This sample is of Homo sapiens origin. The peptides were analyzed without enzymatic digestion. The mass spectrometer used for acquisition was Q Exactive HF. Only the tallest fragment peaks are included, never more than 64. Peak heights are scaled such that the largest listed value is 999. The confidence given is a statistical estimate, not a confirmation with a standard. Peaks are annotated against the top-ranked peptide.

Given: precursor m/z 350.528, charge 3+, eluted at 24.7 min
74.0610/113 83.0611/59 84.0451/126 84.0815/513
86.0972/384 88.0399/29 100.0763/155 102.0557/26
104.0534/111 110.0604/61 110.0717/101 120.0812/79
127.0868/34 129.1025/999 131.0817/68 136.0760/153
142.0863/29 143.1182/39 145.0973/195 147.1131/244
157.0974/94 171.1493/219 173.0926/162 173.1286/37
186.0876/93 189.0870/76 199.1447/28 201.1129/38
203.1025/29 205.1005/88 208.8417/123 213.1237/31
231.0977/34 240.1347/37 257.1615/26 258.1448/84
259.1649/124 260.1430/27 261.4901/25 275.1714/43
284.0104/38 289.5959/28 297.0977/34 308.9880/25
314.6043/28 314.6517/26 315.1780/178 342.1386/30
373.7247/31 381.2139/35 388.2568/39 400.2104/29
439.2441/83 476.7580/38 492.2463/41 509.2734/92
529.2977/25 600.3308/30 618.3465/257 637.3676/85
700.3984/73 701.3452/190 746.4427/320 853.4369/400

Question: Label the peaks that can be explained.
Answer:
147.1131: y1 +K
74.0610: y1^2+
275.1714: y2 +Q
388.2568: y3 +L
618.3465: y5 +TE
746.4427: y6 +K
373.7247: y6^2+
439.2441: y7^2+ +M
173.0926: b2 +AT
129.1025: y1-H2O
257.1615: y2-H2O
258.1448: y2-NH3
600.3308: y5-H2O
145.0973: a2
84.0451: imm E-H2O
84.0815: imm K-NH3
86.0972: imm L/I
102.0557: imm E
104.0534: imm M

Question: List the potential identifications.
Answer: {"ATMKTELQK": "99%"}

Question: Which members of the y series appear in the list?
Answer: y1, y2, y3, y5, y6 and y7.